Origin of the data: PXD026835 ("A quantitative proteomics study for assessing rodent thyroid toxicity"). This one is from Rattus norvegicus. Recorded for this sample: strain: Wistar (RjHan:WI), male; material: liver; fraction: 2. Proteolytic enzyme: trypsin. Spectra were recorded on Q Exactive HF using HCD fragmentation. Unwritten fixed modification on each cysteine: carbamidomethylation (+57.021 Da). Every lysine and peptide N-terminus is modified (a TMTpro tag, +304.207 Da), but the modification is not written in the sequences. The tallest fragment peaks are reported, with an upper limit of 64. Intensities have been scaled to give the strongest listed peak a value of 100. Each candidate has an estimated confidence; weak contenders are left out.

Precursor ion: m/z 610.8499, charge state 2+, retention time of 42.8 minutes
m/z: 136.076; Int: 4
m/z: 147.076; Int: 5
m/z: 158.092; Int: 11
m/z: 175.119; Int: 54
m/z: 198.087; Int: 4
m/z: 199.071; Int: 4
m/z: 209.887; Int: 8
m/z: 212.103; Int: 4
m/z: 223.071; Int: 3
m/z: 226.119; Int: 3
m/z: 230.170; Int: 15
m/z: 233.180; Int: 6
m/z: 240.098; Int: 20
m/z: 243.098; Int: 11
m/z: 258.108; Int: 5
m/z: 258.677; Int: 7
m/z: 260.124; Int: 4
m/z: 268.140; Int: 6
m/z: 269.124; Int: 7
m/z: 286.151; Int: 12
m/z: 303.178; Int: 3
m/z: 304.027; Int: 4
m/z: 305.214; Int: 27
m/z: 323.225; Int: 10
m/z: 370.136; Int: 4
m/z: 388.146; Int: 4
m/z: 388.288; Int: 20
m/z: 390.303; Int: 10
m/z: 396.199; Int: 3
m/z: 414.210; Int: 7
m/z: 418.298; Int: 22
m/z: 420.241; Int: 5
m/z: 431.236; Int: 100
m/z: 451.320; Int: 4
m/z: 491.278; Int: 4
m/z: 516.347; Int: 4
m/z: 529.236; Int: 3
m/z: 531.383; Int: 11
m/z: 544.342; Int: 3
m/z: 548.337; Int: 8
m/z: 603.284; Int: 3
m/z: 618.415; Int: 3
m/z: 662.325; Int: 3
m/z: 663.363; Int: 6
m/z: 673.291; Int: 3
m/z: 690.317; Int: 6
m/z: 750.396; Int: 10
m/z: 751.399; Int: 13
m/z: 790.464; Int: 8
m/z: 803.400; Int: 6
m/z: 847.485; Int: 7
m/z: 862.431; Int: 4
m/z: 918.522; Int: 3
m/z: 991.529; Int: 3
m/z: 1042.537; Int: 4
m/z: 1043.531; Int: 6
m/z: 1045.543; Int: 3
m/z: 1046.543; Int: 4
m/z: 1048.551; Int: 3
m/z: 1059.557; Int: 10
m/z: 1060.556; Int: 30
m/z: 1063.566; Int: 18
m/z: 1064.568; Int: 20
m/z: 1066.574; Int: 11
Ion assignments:
- y1-NH3, 158.092
- y1, 175.119
- y2-NH3, 286.151
- y2, 303.178
- cleaved tag, 305.214
- a1, 390.303
- y4-NH3, 414.210
- b1, 418.298
- y4, 431.236
- y5-NH3, 529.236
- b2, 531.383
- y6, 603.284
- b3, 618.415
- y7-NH3, 673.291
- y7, 690.317
- b5, 790.464
- y8, 803.400
- b6, 847.485
- b7, 918.522
Peptide call: LISGDGAQR
Conf.: 0.99
Modifications: only the fixed ones | Error: +0.6 ppm | Share of listed intensity explained: 47% | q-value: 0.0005 | Measured neutral mass: 1219.685 Da | Termini: one end was not made by the enzyme | Order not fixed by the main ion series: G4-D5